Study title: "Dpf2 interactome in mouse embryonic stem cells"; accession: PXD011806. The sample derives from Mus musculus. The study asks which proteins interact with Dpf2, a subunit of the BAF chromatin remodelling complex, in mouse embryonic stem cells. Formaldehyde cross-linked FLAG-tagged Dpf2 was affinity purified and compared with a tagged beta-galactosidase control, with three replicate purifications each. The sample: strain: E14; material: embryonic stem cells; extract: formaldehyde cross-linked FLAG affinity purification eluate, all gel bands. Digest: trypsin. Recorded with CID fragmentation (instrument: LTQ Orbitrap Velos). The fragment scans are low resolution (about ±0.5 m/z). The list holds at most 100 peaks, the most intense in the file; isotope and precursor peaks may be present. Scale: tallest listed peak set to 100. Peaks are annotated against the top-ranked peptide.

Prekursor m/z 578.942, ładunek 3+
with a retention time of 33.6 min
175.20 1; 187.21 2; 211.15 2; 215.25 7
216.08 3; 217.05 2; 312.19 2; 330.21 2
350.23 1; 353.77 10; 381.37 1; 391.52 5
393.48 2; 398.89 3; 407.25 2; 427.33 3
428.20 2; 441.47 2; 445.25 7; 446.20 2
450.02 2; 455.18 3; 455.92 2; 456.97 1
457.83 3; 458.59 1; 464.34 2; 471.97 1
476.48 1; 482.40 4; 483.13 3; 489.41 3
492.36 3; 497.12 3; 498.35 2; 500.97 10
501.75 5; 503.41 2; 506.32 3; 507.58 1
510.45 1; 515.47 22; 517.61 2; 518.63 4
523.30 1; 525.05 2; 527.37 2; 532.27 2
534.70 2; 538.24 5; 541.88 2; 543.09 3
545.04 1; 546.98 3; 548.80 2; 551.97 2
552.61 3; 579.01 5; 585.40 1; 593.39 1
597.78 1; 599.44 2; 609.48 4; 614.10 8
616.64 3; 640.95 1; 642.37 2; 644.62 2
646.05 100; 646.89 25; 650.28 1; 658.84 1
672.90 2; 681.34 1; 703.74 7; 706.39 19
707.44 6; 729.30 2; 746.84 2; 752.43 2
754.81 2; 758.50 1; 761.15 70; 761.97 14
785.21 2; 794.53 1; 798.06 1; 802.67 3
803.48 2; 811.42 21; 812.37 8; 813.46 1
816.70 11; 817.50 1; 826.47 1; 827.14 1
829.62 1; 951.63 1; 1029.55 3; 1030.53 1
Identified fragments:
| m/z | ion |
|---|---|
| 538.24 | y4 |
| 609.48 | y5 |
| 706.39 | y6 |
| 353.77 | y6++ |
| 646.05 | y10++ |
| 761.15 | y12++ |
| 811.42 | y13++ |
| 215.25 | b2 |
| 445.25 | b4 |
| 1029.55 | b8 |
| 515.47 | b8++ |
| 427.33 | b4-H2O |
| 446.20 | b4 M+1 |
| 1030.53 | b8 M+1 |
Peptide candidates:
1. LTDDPRW(diox)LPAM(ox)SER 85%
2. other 15%
Chemical formula: C73H115N21O26S
Theoretical neutral mass: 1733.8043 Da
Cleavages seen: 6 of 13
Protein match: Beta-galactosidase (lacZ, P00722)
Protein positions: 427-440
Observed mass: 1733.804 Da
Stretches of unproven order: P5-L8, M11-R14